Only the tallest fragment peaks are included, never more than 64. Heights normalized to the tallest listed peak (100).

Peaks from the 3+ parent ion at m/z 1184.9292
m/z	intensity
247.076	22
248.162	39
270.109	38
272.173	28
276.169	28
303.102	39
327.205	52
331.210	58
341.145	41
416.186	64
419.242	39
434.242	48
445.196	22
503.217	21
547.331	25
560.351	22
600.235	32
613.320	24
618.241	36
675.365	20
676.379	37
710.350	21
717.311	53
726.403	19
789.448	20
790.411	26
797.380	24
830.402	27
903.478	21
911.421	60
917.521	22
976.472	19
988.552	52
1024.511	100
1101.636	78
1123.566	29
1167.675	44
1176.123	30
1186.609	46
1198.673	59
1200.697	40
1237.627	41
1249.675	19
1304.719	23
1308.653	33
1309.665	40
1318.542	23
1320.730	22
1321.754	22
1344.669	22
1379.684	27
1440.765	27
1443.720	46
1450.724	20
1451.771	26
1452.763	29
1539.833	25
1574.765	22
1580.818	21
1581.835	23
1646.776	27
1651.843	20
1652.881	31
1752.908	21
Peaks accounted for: 1101.636 y9, 988.552 y8, 327.205 b3, 434.242 y3, 1443.720 b14, 1200.697 y10, 248.162 y2, 676.379 y5, 547.331 y4, 1344.669 b13, 917.521 y7, 1574.765 b15, 789.448 y6
Match: LVNLGC[Carbamidomethyl]ATGHSSFVMSNSFTNQVLAQIELWTK
Confidence: strong
Lower-ranked matches: none
PTMs: carbamidomethylation on C6; Chemical formula: C157H246N42O48S2; Calculated mass: 3551.7541 Da; Precursor error: +3.3 ppm; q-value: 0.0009; From protein: Adenosylhomocysteinase (100101173, Q1HPU7); Location: 342-373; Organism: Bombyx mori; Observed mass: 3551.766 Da; Residues whose order the peaks leave open: L1-N3, L4-F13, S16-Q22, T31-K32

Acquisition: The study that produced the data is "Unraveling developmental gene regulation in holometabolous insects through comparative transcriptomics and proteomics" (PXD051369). Species of origin: Bombyx mori. Conditions of this sample: material: whole animal; time: pupa, day 3 post-pupation; stage: pupa. enzyme=trypsin. The fragmentation method was HCD, and the measurements were made on Orbitrap Exploris 480.